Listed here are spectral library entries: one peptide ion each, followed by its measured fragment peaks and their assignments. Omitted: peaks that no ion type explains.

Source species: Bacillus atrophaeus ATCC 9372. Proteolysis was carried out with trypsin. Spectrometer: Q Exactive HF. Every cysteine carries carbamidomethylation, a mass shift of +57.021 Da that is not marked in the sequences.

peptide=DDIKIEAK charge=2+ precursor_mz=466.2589
* 588.368 29 "y5+"
* 460.277 25 "y4+"
* 443.246 14 "y4-NH3+"
* 351.229 28 "y6++"
* 231.060 11 "b2+"
* 218.149 50 "y2+"
* 147.113 32 "y1+"
* 130.086 18 "y1-NH3+"
* 129.102 100 "y1-H2O+"
* 86.097 79 "imm L/I"
* 84.081 69 "imm K-NH3"
Conf.: very high

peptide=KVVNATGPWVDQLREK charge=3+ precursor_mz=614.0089
* 1073.568 12 "y8+"
* 953.517 14 "b9+"
* 887.489 30 "y7+"
* 806.921 17 "y14++"
* 788.424 56 "y6+"
* 771.402 11 "y6-NH3+"
* 673.393 26 "y5+"
* 670.381 22 "b7+"
* 656.372 9 "y5-NH3+"
* 444.251 9 "y7++"
* 327.239 10 "b3+"
* 147.112 16 "y1+"
* 130.086 11 "y1-NH3+"
* 130.065 13 "y2-NH3++"
* 129.102 100 "y1-H2O+"
Conf.: very high

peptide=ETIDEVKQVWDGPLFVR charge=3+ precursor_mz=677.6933
* 1216.648 15 "y10+"
* 1199.619 6 "y10-NH3+"
* 1088.593 16 "y9+"
* 1042.532 7 "b9+"
* 1025.522 7 "b9-NH3+"
* 1024.531 11 "b9-H2O+"
* 989.521 46 "y8+"
* 943.472 9 "b8+"
* 925.468 19 "b8-H2O+"
* 844.444 11 "y14++"
* 803.441 60 "y7+"
* 688.414 100 "y6+"
* 669.304 12 "b6-H2O+"
* 631.390 28 "y5+"
* 570.239 17 "b5-H2O+"
* 534.335 12 "y4+"
* 441.198 11 "b4-H2O+"
* 421.259 14 "y3+"
* 358.161 10 "int(IDE)"
* 356.229 8 "int(VKQ)"
* 344.145 7 "int(DEV)"
* 326.171 6 "b3-H2O+"
* 316.198 10 "y5++"
* 274.187 7 "y2+"
* 245.076 22 "int(DE)"
* 231.097 13 "b2+"
* 229.118 11 "int(ID)"
* 228.172 7 "int(VK)"
* 217.082 7 "int(DE-CO)"
* 213.087 18 "b2-H2O+"
* 203.103 8 "a2+"
* 201.123 8 "int(ID-CO)"
* 175.119 17 "y1+"
* 159.092 47 "imm W"
Conf.: very high

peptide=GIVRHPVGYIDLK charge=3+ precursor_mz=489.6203
* 816.473 15 "b8+"
* 807.458 13 "y7+"
* 759.453 19 "b7+"
* 708.391 41 "y6+"
* 648.870 11 "y11++"
* 604.330 38 "b11++"
* 563.339 100 "b5+"
* 535.344 20 "a5+"
* 426.283 49 "b4+"
* 408.744 31 "b8++"
* 380.234 22 "b7++"
* 375.224 9 "y3+"
* 260.196 96 "y2+"
* 242.184 11 "a3+"
* 221.093 13 "int(GY)"
* 197.128 15 "int(PV)"
* 193.098 11 "int(GY-CO)"
* 171.113 13 "b2+"
* 169.133 52 "int(PV-CO)"
* 147.113 68 "y1+"
* 143.118 45 "a2+"
* 136.075 61 "imm Y"
* 130.086 37 "y1-NH3+"
* 129.102 93 "y1-H2O+"
* 110.071 21 "imm H"
Conf.: very high

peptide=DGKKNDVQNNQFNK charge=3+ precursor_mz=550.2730
* 892.427 18 "y7+"
* 875.393 29 "y7-NH3+"
* 767.391 30 "y13++"
* 764.369 83 "y6+"
* 650.330 32 "y5+"
* 641.294 21 "b6-NH3+"
* 408.223 25 "y3+"
* 379.197 19 "b7++"
* 261.156 39 "y2+"
* 147.112 30 "y1+"
* 129.103 100 "y1-H2O+"
* 120.081 24 "imm F"
Conf.: very high